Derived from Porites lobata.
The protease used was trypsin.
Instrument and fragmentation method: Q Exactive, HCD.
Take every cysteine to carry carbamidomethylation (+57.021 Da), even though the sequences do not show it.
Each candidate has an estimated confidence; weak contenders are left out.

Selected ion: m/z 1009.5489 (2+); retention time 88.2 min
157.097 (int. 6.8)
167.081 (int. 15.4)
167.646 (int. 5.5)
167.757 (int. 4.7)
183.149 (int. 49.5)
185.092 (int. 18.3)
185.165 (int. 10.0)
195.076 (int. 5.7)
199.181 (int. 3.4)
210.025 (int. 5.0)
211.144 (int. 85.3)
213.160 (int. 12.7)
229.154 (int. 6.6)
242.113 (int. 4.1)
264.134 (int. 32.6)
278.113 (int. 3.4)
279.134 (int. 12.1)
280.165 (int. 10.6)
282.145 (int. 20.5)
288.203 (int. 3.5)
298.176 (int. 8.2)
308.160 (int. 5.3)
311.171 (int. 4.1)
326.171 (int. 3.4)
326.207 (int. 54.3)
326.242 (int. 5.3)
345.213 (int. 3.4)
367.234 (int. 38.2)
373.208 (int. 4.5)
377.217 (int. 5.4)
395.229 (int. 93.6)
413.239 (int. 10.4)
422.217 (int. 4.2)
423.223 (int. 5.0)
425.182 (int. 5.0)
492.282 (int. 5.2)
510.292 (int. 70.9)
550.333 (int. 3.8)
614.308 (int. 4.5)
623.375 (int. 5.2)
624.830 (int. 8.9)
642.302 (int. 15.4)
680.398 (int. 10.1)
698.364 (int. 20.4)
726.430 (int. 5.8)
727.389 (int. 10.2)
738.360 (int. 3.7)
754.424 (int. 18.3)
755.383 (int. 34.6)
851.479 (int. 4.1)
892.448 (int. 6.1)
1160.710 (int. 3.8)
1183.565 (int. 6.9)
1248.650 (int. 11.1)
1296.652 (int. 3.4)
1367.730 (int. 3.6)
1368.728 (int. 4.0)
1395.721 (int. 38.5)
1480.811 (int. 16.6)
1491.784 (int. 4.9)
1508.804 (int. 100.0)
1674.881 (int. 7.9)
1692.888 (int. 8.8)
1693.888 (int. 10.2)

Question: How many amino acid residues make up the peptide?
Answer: The peptide is 17 residues long.

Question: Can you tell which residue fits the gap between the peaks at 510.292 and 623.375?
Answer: They sit 113.083 apart, and that matches leucine or isoleucine (L/I) (residue mass 113.084).

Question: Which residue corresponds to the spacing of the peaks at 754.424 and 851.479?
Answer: The residue mass of proline (P) is 97.053, which matches the gap of 97.055.

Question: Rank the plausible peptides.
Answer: VIIYQHPPWNFIPSPLP [firm]

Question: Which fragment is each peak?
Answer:
- y2, 229.154
- y3, 326.207
- y4, 413.239
- y5, 510.292
- y6, 623.375
- b2, 213.160
- b3, 326.242
- b6, 754.424
- b7, 851.479
- b10, 1248.650
- b10 2+, 624.830
- b11, 1395.721
- b11 2+, 698.364
- b12, 1508.804
- b14, 1692.888
- y2-H2O, 211.144
- y4-H2O, 395.229
- y5-H2O, 492.282
- b12-NH3, 1491.784
- b14-H2O, 1674.881
- a2, 185.165
- a6, 726.430
- a11, 1367.730
- a12, 1480.811
- PS-CO internal, 157.097
- PS-H2O internal, 167.081
- PS internal, 185.092
- PSP-H2O internal, 264.134
- IPS-H2O internal, 280.165
- PSP internal, 282.145
- IPS internal, 298.176
- PPWNF internal, 642.302
- PPWNFI internal, 755.383
- a11 isotope, 1368.728
- b14 isotope, 1693.888